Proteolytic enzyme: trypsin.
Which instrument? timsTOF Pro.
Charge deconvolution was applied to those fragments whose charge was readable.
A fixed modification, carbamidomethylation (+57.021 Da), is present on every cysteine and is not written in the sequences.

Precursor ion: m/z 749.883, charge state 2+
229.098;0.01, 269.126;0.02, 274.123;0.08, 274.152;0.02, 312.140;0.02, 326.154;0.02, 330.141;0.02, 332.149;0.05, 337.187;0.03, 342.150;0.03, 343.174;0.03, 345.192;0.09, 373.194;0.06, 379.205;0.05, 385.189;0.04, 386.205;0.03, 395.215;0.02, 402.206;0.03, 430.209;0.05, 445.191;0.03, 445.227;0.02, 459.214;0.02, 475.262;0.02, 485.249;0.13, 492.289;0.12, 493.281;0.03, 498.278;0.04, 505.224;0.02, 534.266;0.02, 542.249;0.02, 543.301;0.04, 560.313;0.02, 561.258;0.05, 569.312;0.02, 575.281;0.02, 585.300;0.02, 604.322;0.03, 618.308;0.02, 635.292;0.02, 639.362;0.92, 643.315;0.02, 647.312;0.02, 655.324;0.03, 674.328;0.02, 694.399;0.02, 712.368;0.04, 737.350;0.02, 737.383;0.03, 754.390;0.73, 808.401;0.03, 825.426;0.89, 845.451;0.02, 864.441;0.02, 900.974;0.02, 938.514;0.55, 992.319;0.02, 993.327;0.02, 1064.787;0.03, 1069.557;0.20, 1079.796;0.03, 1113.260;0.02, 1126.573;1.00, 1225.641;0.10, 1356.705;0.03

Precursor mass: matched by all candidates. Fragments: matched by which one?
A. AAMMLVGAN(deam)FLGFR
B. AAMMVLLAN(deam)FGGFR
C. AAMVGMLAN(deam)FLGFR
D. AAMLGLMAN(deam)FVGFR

AAMVGMLAN(deam)FLGFR, listed as C. The b and y ion matches total 9 for A, 6 for B, 15 for C and 4 for D.

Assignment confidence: 99%
Fragment matches: 379.205 is y3 | 492.289 is y4 | 639.362 is y5 | 754.390 is y6 | 825.426 is y7 | 938.514 is y8 | 1069.557 is y9 | 1126.573 is y10 | 1225.641 is y11 | 1356.705 is y12 | 274.123 is b3 | 373.194 is b4 | 430.209 is b5 | 561.258 is b6 | 674.328 is b7 | 475.262 is y4-NH3 | 737.350 is y6-NH3 | 808.401 is y7-NH3